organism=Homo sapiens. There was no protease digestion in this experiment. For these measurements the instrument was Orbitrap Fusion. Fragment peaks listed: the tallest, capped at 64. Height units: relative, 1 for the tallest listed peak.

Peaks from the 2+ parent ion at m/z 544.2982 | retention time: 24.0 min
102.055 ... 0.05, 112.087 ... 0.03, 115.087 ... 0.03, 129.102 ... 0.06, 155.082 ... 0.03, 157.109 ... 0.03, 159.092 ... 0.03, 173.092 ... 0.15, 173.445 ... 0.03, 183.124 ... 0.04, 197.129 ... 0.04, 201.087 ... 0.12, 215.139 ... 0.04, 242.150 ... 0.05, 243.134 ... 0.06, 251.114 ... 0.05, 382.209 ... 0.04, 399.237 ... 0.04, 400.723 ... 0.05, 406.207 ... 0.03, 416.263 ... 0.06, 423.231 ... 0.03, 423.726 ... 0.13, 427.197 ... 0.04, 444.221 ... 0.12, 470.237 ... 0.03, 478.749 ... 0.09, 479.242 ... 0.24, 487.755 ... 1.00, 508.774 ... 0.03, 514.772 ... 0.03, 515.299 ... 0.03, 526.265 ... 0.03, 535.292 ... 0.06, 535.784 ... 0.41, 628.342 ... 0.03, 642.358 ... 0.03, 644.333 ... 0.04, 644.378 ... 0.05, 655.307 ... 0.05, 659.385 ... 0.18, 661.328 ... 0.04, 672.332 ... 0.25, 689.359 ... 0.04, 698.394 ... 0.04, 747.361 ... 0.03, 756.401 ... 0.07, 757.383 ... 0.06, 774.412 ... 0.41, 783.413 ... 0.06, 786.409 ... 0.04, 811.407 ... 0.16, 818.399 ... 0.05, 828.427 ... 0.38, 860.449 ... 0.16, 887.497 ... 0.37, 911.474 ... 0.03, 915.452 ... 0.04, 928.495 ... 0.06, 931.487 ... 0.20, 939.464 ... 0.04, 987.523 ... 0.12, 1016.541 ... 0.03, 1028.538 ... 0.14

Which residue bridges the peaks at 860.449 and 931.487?
The distance between the peaks is 71.038, which fits the residue mass of alanine (A), 71.037.

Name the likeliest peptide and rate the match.
RASEVERQL, probability 0.99

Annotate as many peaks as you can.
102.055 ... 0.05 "Imm-E", 112.087 ... 0.03 "Imm-R-NH3", 115.087 ... 0.03 "n/a", 129.102 ... 0.06 "n/a", 155.082 ... 0.03 "n/a", 157.109 ... 0.03 "n/a", 159.092 ... 0.03 "n/a", 173.092 ... 0.15 "n/a", 173.445 ... 0.03 "n/a", 183.124 ... 0.04 "n/a", 197.129 ... 0.04 "n/a", 201.087 ... 0.12 "n/a", 215.139 ... 0.04 "n/a", 242.150 ... 0.05 "y_2-H2O", 243.134 ... 0.06 "y_2-NH3", 251.114 ... 0.05 "n/a", 382.209 ... 0.04 "n/a", 399.237 ... 0.04 "y_3-NH3", 400.723 ... 0.05 "n/a", 406.207 ... 0.03 "b_7-NH3 2+", 416.263 ... 0.06 "y_3", 423.231 ... 0.03 "n/a", 423.726 ... 0.13 "n/a", 427.197 ... 0.04 "b_4-NH3", 444.221 ... 0.12 "b_4", 470.237 ... 0.03 "b_8-NH3 2+", 478.749 ... 0.09 "b_8 2+", 479.242 ... 0.24 "n/a", 487.755 ... 1.00 "n/a", 508.774 ... 0.03 "n/a", 514.772 ... 0.03 "n/a", 515.299 ... 0.03 "n/a", 526.265 ... 0.03 "b_5-NH3", 535.292 ... 0.06 "precursor-H2O 2+", 535.784 ... 0.41 "precursor-NH3 2+", 628.342 ... 0.03 "n/a", 642.358 ... 0.03 "n/a", 644.333 ... 0.04 "a_6", 644.378 ... 0.05 "y_5", 655.307 ... 0.05 "b_6-NH3", 659.385 ... 0.18 "n/a", 661.328 ... 0.04 "n/a", 672.332 ... 0.25 "b_6", 689.359 ... 0.04 "n/a", 698.394 ... 0.04 "n/a", 747.361 ... 0.03 "n/a", 756.401 ... 0.07 "n/a", 757.383 ... 0.06 "n/a", 774.412 ... 0.41 "n/a", 783.413 ... 0.06 "n/a", 786.409 ... 0.04 "n/a", 811.407 ... 0.16 "b_7-NH3", 818.399 ... 0.05 "n/a", 828.427 ... 0.38 "b_7", 860.449 ... 0.16 "y_7", 887.497 ... 0.37 "n/a", 911.474 ... 0.03 "n/a", 915.452 ... 0.04 "n/a", 928.495 ... 0.06 "n/a", 931.487 ... 0.20 "y_8", 939.464 ... 0.04 "b_8-NH3", 987.523 ... 0.12 "n/a", 1016.541 ... 0.03 "n/a", 1028.538 ... 0.14 "n/a"
Probably mixed in: AEIDDRKQL/2 at m/z 544.29, with b_2 (201.087); y_5 (659.385); y_6 (774.412); y_7 (887.497); y_8 (1016.541)